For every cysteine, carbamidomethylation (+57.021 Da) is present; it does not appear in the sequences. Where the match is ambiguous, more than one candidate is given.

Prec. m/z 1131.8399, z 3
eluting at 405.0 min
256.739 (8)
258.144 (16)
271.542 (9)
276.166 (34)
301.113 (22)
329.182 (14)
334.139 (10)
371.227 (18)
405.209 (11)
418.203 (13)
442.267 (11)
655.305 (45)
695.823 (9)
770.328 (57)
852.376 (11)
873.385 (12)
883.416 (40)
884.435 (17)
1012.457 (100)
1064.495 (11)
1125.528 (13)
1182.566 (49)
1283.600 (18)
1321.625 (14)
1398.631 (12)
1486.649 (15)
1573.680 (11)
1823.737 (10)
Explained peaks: b3+ = 258.14 | y2+ = 276.17 | internal AND = 301.11 | internal AFD = 334.14 | b4+ = 371.23 | y3+ = 405.21 | b5+ = 442.27 | y5+ = 655.31 | y6+ = 770.33 | y7+ = 883.42 | y8+ = 1012.46 | y9+ = 1125.53 | y10+ = 1182.57 | y11+ = 1283.60 | y12+ = 1398.63
Likeliest peptide: SGIIAAECAFDAIANDMASSDTGIEIDSYETR (90%)
PTMs: only the fixed ones | Bond coverage: 13 of 31 | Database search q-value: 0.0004 | Protein match: Electron transfer flavoprotein-ubiquinone oxidoreductase (TRIADDRAFT_56357, B3RXW8) | Location: 402-433 | Order not shown by the fragments: S1-I3, A6-S20, S28-Y29, T31-R32

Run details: The sample was taken from Trichoplax sp. H2. The sample: material: whole animals. enzyme=trypsin. Instrument: Q Exactive, HCD.